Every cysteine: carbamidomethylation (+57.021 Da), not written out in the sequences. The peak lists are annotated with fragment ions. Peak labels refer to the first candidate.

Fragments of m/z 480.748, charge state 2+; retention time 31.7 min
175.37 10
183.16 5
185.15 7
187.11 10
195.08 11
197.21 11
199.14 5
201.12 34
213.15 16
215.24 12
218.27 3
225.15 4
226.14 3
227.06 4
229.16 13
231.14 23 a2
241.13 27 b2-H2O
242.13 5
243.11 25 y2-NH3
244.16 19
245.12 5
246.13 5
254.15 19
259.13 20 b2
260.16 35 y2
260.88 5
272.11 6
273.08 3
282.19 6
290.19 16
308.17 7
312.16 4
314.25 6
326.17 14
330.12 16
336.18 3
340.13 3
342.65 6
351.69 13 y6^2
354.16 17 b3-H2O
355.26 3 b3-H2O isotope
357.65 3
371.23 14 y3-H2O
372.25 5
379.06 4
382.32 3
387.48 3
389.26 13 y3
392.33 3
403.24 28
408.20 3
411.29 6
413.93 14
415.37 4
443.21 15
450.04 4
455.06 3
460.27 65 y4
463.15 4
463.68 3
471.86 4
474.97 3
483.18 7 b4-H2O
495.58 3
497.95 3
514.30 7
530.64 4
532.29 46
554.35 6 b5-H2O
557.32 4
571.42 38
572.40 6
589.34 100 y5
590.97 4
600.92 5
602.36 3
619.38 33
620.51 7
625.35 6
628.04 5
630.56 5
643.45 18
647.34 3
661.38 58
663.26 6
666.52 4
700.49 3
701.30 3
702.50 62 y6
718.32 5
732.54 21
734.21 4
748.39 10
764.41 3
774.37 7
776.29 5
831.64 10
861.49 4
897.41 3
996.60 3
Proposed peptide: EEIEAEIK
Confidence: high
Monoisotopic mass: 959.4811 Da
Share of listed intensity explained: 36%
Cleavages seen: 5 of 7
Protein's organism: Mus musculus
Precursor neutral mass: 959.481 Da

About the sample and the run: The sample is from Mus musculus. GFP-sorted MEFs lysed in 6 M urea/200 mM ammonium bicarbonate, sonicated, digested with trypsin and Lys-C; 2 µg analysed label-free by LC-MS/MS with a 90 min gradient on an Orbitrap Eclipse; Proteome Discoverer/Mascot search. Sample details: material: oncogene-expressing (E1A, HRas G12V) mouse embryonic fibroblasts; genotype: Rnf144b knockdown (shRNA); medium: DMEM with 10% FBS. Protease for the digest: trypsin. MS2 spectra: HCD, acquired on Orbitrap Eclipse. Fragment tolerance: 0.5 m/z.